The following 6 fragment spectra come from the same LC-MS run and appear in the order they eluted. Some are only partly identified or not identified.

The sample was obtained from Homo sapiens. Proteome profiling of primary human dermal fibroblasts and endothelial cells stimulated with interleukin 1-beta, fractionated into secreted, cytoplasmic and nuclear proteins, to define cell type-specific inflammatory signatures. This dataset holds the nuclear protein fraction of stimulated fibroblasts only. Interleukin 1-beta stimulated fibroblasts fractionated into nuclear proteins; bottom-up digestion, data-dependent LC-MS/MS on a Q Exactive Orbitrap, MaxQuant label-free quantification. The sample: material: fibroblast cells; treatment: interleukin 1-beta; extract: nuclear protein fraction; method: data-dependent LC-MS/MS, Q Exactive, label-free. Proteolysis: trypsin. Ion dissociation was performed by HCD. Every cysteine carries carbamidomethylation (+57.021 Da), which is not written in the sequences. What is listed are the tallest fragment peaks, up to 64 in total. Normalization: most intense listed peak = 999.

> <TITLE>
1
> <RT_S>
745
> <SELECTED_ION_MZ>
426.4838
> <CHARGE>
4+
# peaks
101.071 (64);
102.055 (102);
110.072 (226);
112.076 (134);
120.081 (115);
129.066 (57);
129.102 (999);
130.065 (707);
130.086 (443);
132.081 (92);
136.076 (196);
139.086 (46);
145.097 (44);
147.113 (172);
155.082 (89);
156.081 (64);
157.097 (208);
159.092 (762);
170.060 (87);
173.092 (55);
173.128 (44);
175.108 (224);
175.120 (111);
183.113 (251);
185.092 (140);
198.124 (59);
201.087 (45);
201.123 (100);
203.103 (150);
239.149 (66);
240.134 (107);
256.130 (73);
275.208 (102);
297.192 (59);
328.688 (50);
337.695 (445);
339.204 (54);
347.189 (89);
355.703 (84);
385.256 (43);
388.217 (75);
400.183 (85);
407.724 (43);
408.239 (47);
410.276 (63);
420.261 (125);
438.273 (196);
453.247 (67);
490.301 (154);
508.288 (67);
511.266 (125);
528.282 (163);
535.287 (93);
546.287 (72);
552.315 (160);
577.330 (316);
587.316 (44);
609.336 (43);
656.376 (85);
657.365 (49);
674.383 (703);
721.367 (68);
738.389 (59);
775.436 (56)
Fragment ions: imm(Q) at 101.071, a1 at 102.055, y1-H2O at 129.102, y1-NH3 at 130.086, internal-AT-CO at 145.097, y1 at 147.113, internal-AT-H2O at 155.082, internal-PS-CO at 157.097, imm(W) at 159.092, internal-AT at 173.092, internal-TT-CO at 175.108, internal-PS at 185.092, a2 at 201.123, internal-TT at 203.103, y2 at 275.208, y6-H2O^2 at 328.688, y6^2 at 337.695, b3-H2O at 339.204, y3-H2O at 385.256, y7^2 at 388.217, internal-PSSQ at 400.183, b4-H2O at 438.273, y4 at 490.301, b5-H2O at 552.315, y5 at 577.330, y6-H2O at 656.376, y6 at 674.383, b6-H2O at 738.389, y7 at 775.436
Suggested sequence: EVKVNWATTPSSQKK [0.90]
Precursor mass error: +0.7 ppm
Precursor neutral mass: 1701.906 Da

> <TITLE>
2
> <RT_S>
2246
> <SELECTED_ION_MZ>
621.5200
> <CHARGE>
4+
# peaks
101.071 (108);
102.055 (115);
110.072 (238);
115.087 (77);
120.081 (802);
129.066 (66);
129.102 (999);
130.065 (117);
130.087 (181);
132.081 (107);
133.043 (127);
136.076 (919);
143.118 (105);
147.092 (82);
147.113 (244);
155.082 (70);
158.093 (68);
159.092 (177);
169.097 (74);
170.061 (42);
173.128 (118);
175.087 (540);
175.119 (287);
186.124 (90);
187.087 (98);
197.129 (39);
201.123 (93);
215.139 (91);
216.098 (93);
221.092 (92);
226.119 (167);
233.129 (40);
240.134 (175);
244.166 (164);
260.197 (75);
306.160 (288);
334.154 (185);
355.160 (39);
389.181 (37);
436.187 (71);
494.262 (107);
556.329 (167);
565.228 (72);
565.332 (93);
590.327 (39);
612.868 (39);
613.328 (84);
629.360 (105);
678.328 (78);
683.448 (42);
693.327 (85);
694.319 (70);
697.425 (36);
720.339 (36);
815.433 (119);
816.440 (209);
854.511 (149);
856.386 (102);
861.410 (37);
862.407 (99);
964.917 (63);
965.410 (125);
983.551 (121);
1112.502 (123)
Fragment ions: imm(Q) at 101.071, imm(E) at 102.055, imm(F) at 120.081, y1-H2O at 129.102, y1-NH3 at 130.087, imm(C(cam)) at 133.043, imm(Y) at 136.076, y1 at 147.113, imm(W) at 159.092, a2 at 306.160, b2 at 334.154, y3 at 436.187, y4 at 565.228, y5 at 693.327, y15^2 at 856.386, y17^2 at 964.917, y9 at 1112.502
Suggested sequence: FWYGGCGGNENKFGSQKECEK at M+1 [0.90]
Organism: Homo sapiens
Precursor neutral mass: 2482.051 Da (M+1 peak)

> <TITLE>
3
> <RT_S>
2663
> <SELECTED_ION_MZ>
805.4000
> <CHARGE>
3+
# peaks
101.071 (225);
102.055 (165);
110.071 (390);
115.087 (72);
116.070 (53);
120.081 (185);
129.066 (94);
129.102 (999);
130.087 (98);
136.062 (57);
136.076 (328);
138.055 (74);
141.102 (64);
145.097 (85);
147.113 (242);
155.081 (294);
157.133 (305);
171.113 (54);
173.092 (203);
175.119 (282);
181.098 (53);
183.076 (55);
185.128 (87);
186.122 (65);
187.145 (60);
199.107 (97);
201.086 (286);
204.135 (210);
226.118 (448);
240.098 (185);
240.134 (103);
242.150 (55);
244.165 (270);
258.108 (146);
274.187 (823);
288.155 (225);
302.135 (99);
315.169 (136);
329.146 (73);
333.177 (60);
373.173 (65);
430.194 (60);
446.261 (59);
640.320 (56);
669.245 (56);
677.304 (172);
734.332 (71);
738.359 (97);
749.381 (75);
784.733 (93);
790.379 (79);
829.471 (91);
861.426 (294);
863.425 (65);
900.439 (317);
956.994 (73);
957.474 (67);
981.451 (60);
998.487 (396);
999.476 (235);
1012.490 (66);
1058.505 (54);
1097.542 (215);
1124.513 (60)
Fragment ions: imm(Q) at 101.071, imm(E) at 102.055, imm(H) at 110.071, a2 at 145.097, b2-H2O at 155.081, internal-AI-CO at 157.133, b2 at 173.092, y1 at 175.119, internal-AE-H2O at 183.076, internal-AI at 185.128, internal-AE at 201.086, b3-H2O at 226.118, internal-EQ-H2O at 240.098, internal-QI at 242.150, internal-EQ at 258.108, y2 at 274.187, internal-ISS at 288.155, internal-TAE at 302.135, internal-AEQ at 329.146, b4 at 373.173, internal-TAEQ at 430.194, y5 at 677.304, y13^2 at 749.381, y6 at 790.379, y7 at 861.426, y16^2 at 900.439, y17^2 at 956.994, y8-NH3 at 981.451, y8 at 998.487, b10-H2O at 999.476, y18-NH3^2 at 1012.490, y9 at 1097.542
Suggested sequence: ATAEQISSQTGNKVHAIQCDVR at M+1 [0.90]
Organism: Homo sapiens
Precursor neutral mass: 2413.178 Da (M+1 peak)

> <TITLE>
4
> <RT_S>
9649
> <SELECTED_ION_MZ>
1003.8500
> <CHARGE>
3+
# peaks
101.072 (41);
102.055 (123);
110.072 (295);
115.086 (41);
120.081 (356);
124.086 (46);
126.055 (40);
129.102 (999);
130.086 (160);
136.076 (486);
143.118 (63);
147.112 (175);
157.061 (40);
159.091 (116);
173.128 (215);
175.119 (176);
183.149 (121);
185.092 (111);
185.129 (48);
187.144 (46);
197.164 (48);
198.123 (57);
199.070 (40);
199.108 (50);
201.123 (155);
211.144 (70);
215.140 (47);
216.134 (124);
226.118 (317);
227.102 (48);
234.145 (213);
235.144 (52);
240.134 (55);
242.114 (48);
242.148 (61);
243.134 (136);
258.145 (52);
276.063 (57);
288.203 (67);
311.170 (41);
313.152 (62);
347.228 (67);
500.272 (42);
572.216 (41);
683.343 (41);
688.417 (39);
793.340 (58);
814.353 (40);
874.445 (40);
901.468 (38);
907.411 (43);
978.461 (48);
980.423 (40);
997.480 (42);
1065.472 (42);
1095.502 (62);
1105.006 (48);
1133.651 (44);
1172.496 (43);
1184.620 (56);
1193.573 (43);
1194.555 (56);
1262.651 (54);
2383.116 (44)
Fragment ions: imm(Q) at 101.072, imm(E) at 102.055, imm(F) at 120.081, y1-H2O at 129.102, y1-NH3 at 130.086, y1 at 147.112, y4-NH3^2 at 215.140, y2-H2O at 216.134, y2 at 234.145, internal-GSI-H2O at 240.134, internal-GSI at 258.145, internal-PQS at 313.152, y3 at 347.228, y6 at 688.417, b6 at 793.340, b7 at 907.411, b9 at 1065.472, b20-H2O^2 at 1095.502, y11 at 1133.651, b10 at 1193.573
Suggested sequence: KICDFENASKPQSIQESTGSIIEVLSK at M+1 [0.85]
Organism: Homo sapiens
Precursor neutral mass: 3008.528 Da (M+1 peak)

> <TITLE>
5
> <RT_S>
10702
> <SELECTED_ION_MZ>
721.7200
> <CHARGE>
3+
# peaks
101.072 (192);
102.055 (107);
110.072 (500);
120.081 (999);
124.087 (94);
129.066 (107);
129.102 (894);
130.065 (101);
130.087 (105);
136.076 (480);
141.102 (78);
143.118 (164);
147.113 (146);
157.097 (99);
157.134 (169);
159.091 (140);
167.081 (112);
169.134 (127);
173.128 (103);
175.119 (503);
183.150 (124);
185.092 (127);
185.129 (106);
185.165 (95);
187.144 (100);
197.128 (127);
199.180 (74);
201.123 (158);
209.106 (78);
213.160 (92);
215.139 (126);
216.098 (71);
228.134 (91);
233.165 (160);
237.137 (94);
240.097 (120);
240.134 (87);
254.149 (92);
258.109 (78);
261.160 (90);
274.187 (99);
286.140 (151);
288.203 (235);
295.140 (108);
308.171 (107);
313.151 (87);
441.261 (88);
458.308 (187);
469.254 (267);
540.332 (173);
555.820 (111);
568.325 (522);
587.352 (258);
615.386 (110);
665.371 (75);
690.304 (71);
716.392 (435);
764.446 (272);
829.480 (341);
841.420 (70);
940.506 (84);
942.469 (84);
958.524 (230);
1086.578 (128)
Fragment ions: imm(Q) at 101.072, imm(E) at 102.055, imm(H) at 110.072, imm(F) at 120.081, internal-PS-CO at 157.097, internal-IA-CO at 157.134, internal-PS-H2O at 167.081, internal-VP-CO at 169.134, y1 at 175.119, internal-PS at 185.092, internal-IA at 185.129, internal-LV-CO at 185.165, internal-VP at 197.128, internal-LV at 213.160, a2 at 233.165, internal-HV at 237.137, internal-Q[Deamidated]Q at 258.109, b2 at 261.160, y2 at 274.187, internal-AHV at 308.171, a4 at 441.261, y4 at 458.308, b4 at 469.254, a5 at 540.332, b5 at 568.325, y5 at 587.352, b6 at 665.371, y6 at 716.392, b7 at 764.446, y7 at 829.480, y8-H2O at 940.506, y8 at 958.524, y9 at 1086.578
Suggested sequence: FIAHVPVPSQ[Deamidated]QEIEEALVR [0.85]; else FIAHVPVPSQQEIEEALVR at M+1 [0.10]
Precursor mass error: +0.5 ppm
Organism: Homo sapiens
Precursor neutral mass: 2162.138 Da

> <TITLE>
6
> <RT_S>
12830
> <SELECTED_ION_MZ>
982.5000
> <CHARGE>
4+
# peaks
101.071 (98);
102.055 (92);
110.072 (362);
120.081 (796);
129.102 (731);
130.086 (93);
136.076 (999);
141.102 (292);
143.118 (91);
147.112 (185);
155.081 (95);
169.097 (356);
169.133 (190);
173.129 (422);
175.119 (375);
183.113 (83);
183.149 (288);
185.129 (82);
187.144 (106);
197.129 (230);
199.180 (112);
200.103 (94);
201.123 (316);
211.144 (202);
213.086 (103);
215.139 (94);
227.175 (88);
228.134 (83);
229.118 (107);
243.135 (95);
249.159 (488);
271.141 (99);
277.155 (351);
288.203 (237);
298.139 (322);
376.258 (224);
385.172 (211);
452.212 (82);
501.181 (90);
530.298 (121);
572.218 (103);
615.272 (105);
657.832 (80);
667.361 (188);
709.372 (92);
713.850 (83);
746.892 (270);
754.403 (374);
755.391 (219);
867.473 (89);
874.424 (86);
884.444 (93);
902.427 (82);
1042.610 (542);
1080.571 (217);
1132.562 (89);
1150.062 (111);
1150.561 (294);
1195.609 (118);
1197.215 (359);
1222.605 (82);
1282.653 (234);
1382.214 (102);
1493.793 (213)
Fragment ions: imm(Q) at 101.071, imm(E) at 102.055, imm(H) at 110.072, imm(F) at 120.081, imm(Y) at 136.076, internal-PA-CO at 141.102, internal-PA at 169.097, internal-SL-CO at 173.129, y1 at 175.119, internal-SL-H2O at 183.113, internal-LP-CO at 183.149, internal-AL at 185.129, internal-LT-CO at 187.144, internal-LT-H2O at 197.129, internal-SL at 201.123, internal-LP at 211.144, internal-LT at 215.139, internal-NL at 228.134, internal-LD at 229.118, internal-LE at 243.135, a2 at 249.159, b2 at 277.155, y2 at 288.203, internal-PAE at 298.139, internal-PAES at 385.172, y4 at 530.298, y5 at 667.361, b13-NH3^2 at 713.850, y13^2 at 746.892, y6 at 754.403, y7 at 867.473, y16^2 at 884.444, y9 at 1080.571, y21^2 at 1150.062, y21^2 M+1 at 1150.561, y10 at 1195.609, y11 at 1282.653
Suggested sequence: YLESLDLSHNGLTALPAESFTSSPLSDVNLSHNQLR at M+1 [0.75]; else YLESLDLSHN[Deamidated]GLTALPAESFTSSPLSDVNLSHNQLR [0.15]
Organism: Homo sapiens
Precursor neutral mass: 3925.971 Da (M+1 peak)